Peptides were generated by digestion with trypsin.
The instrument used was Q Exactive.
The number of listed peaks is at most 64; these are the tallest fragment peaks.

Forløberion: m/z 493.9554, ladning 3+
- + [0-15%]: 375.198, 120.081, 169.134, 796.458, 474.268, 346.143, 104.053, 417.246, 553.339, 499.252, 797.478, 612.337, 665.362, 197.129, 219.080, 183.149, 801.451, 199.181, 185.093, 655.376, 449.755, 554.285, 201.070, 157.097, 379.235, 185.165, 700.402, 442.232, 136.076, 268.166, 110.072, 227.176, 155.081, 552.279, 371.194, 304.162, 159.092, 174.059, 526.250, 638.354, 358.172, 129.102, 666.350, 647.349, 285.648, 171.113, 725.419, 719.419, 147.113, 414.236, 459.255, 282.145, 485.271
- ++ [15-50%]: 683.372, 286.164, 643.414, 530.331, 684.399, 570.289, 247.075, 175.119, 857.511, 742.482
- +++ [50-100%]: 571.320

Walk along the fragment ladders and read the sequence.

The precursor appears at m/z 493.9554 with charge 3+; its neutral mass is 1478.844 Da.

In the y series, reading runs from the C-terminus and begins at water plus a proton (19.018):
y1 175.119: +156.101 = R
y2 304.162: +129.043 = E
y3 375.198: +71.036 = A
y4 474.268: +99.070 = V
y5 571.320: +97.052 = P
y6 684.399: +113.079 = L/I
Subtract the last y ion from the whole peptide (MH+): 795.45 = an open gap

b series, read from the N-terminus, beginning at a proton (1.007):
b 371.194: +370.187 = an open gap
b 442.232: +71.038 = A
b 570.289: +128.057 = Q
b 683.372: +113.083 = L/I
b 796.458: +113.086 = L/I

Putting the steps together: <gap 370.187>AQLLLPVAER. This is not a full sequence. Any L could be I.

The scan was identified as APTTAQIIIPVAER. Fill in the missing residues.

370.187: APTT, 370.185 by calculation
Calculated mass 1478.846 Da; observed 1478.844 Da.

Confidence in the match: 0.99
Fragment annotation: 169.134 (int PV-CO) | 171.113 (int VA) | 175.119 (y1) | 197.129 (int PV) | 199.181 (int II-CO) | 227.176 (int II) | 268.166 (int PVA) | 286.164 (y5^2) | 304.162 (y2) | 358.172 (y3-NH3) | 371.194 (b4) | 375.198 (y3) | 414.236 (a5) | 442.232 (b5) | 474.268 (y4) | 499.252 (int PTTAQ) | 552.279 (b6-H2O) | 570.289 (b6) | 571.320 (y5) | 612.337 (int PTTAQI) | 655.376 (a7) | 665.362 (b7-H2O) | 666.350 (b7-NH3) | 683.372 (b7) | 684.399 (y6) | 796.458 (b8)
Probably mixed in: MDVILLER (2+, m/z 494.78): 247.075 (b2) | 346.143 (b3) | 417.246 (y3) | 530.331 (y4) | 643.414 (y5) | 742.482 (y6) | 857.511 (y7)